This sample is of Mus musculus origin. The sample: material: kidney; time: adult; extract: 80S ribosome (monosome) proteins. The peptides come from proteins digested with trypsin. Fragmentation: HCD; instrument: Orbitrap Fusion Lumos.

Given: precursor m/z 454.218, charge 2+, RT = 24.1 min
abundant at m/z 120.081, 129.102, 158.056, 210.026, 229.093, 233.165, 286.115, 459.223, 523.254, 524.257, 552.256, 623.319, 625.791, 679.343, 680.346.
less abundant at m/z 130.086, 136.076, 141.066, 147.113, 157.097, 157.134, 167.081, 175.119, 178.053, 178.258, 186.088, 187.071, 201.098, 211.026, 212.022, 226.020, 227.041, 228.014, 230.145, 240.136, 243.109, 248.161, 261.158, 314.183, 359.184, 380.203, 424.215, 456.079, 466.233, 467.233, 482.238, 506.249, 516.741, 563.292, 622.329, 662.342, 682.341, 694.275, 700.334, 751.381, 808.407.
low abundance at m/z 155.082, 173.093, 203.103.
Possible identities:
1. (carb)-GGAGVGSMTK (0.90)
Modifications: carbamylation on the N-terminus; Monoisotopic mass: 906.4229 Da; From protein: Small ribosomal subunit protein eS19 (Rps19, Q9CZX8); Precursor neutral mass: 906.421 Da; Order not shown by the fragments: G1-G2, S7-M8
Ions assigned:
* 129.102 = y1-18
* 130.086 = y1-17
* 147.113 = y1
* 158.056 = b2
* 186.088 = int GAG
* 201.098 = a3
* 229.093 = b3
* 248.161 = y2
* 286.115 = b4
* 466.233 = y4
* 523.254 = y5
* 622.329 = y6
* 679.343 = y7